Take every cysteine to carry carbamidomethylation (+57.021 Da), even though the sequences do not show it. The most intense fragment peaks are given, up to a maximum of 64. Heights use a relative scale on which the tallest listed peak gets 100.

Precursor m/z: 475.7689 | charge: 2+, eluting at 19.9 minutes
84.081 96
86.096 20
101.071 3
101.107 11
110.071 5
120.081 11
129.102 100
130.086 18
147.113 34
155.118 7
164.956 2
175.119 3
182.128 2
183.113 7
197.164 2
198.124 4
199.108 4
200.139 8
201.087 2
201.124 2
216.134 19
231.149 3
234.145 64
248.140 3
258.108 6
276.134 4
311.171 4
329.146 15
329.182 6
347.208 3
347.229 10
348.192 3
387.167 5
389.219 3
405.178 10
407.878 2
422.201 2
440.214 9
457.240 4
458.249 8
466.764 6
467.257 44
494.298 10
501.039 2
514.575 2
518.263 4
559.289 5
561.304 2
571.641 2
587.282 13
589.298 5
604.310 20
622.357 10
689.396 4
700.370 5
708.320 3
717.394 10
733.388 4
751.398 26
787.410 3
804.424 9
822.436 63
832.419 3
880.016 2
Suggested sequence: KAEQFISK (confidence 0.99)
Modifications: none; Chemical formula: C43H71N11O13; Matched intensity: 90%; Bond coverage: 7 of 7; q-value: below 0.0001; Neutral mass: 949.523 Da
Ion assignments: 147.11 y1 | 234.15 y2 | 347.23 y3 | 494.30 y4 | 622.36 y5 | 751.40 y6 | 822.44 y7 | 200.14 b2 | 329.18 b3 | 457.24 b4 | 604.31 b5 | 717.39 b6 | 804.42 b7 | 129.10 y1-H2O | 130.09 y1-NH3 | 216.13 y2-H2O | 733.39 y6-H2O | 182.13 b2-H2O | 183.11 b2-NH3 | 311.17 b3-H2O | 440.21 b4-NH3 | 587.28 b5-NH3 | 700.37 b6-NH3 | 101.11 a1 | 689.40 a6 | 466.76 prec-H2O++ | 467.26 prec-NH3++ | 201.09 internal-AE | 201.12 internal-IS | 248.14 internal-QF-CO | 258.11 internal-EQ | 276.13 internal-QF | 329.15 internal-AEQ | 348.19 internal-FIS | 387.17 internal-EQF-H2O | 389.22 internal-QFI | 405.18 internal-EQF | 518.26 internal-EQFI | 84.08 immonium K-NH3 | 86.10 immonium L/I | 101.07 immonium Q | 120.08 immonium F

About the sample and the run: Derived from Prevotella intermedia ATCC 25611 = DSM 20706. Conditions of this sample: strain: ATCC 25611. Digested with trypsin. Acquisition instrument: Orbitrap Fusion Lumos.